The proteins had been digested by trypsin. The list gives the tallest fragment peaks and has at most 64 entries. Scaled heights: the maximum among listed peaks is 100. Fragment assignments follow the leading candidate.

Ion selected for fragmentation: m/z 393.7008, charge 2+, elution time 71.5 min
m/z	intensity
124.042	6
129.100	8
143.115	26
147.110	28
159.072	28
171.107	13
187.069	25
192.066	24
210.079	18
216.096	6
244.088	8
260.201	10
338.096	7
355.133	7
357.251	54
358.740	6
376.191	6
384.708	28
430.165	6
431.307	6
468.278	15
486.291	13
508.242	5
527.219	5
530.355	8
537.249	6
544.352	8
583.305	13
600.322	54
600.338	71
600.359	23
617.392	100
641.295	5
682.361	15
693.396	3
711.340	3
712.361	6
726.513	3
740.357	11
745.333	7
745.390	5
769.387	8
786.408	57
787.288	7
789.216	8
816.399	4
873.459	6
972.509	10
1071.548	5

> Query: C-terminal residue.
K, that is, lysine.

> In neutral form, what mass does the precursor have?
It comes to 785.387 Da, via (m/z − 1.00728) × 2.

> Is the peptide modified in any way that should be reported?
Modifications to report: none.

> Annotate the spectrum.
147.110: y1 +K
260.201: y2 +L
357.251: y3 +P
486.291: y4 +E
600.338: y5 +N
187.069: b2 +GE
430.165: b4 +NE
527.219: b5 +P
468.278: y4-H2O
583.305: y5-NH3
712.361: y6-NH3

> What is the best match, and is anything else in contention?
GENEPLK [98%]

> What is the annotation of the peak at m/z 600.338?
The ion y5 gives the peak at m/z 600.338; it corresponds to the last 5 residues (NEPLK), charge 1+.

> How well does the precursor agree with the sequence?
The deviation from the calculated m/z of 393.7032 is -6.2 ppm.

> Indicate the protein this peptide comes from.
Acetyl-coenzyme A synthetase (acsA, A0AAD1DBD0, Helicobacter pylori), residues 374 to 380; the same sequence is also encoded elsewhere (other genes: 4).

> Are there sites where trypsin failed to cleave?
There are none.